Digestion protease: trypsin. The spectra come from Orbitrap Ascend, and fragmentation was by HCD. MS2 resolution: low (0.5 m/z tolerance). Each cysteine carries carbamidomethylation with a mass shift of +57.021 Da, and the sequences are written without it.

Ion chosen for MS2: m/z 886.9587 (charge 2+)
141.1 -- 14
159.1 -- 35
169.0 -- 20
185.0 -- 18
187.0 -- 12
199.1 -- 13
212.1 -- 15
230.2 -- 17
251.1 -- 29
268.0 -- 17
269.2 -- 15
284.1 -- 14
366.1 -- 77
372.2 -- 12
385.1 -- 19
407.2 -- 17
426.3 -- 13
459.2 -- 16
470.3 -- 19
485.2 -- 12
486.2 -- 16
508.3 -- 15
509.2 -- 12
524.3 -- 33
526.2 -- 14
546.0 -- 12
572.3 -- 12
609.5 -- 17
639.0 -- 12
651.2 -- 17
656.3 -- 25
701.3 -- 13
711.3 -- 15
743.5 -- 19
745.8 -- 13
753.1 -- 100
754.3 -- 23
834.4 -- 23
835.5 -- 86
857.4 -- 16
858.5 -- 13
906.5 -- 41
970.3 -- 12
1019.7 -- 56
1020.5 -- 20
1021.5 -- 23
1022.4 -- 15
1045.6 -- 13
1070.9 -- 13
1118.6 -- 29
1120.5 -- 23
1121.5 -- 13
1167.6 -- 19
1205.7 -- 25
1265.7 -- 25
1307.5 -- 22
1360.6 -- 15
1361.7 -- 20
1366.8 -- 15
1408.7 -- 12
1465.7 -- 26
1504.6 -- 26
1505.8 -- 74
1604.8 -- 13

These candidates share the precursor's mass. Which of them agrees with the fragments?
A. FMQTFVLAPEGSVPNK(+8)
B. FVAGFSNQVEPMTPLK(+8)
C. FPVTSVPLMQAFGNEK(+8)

FMQTFVLAPEGSVPNK(+8), choice A. The matched b and y ions number 13 for A, 6 for B and 2 for C.

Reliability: 99%
Identified fragments:
y8 835.5
y3 366.1
y10 1019.7
y9 906.5
a2 or y2-H2O 251.1
y11 1118.6
b14 1504.6
y12 1265.7
y10 13C 1020.5
b3 407.2
y6 609.5
b4 508.3
y13 1366.8